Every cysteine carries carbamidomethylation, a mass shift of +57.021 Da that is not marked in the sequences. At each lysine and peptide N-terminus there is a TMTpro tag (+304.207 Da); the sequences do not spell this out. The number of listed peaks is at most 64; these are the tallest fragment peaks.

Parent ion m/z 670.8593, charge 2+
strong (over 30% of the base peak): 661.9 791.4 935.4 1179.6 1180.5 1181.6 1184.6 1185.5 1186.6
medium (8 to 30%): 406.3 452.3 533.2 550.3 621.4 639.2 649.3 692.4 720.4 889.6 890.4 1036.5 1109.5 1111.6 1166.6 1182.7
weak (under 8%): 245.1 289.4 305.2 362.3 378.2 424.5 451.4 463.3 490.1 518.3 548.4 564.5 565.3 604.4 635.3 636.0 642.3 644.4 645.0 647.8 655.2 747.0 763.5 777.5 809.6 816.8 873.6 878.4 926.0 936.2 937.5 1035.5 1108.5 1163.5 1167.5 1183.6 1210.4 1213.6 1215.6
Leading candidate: TGWAAPFMR
ID confidence: 0.99
Formula: C56[13C]7H94N14[15N]2O14S; Theoretical neutral mass: 1339.7032 Da; Matched intensity: 33%; Bonds covered: 7 of 8; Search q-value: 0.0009; From protein: Synaptophysin (Syp, Q62277); Protein positions: 227-235; Measured neutral mass: 1339.704 Da; Order taken from the database: P6-F7
Peak annotations:
791.4  b_5
661.9  prec-18^2
935.4  y_8
649.3  b_3
720.4  b_4
533.2  y_4-17
550.3  y_4
1166.6  b_8
621.4  a_3 or y_5
692.4  y_6
406.3  b_1
1035.5  b_7
463.3  b_2
878.4  y_7
763.5  a_5
1167.5  b_8 isotope
378.2  a_1

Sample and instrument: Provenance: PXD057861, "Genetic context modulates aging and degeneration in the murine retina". This sample is of Mus musculus origin. Experimental condition: material: retina; mixed conditions: nine mouse strains at 4, 12 and 18 months, both sexes, plus pooled carrier channel. Protein digestion was performed with trypsin. Fragment spectra were generated by CID and measured on Orbitrap Eclipse. Fragment tolerance: 0.5 m/z.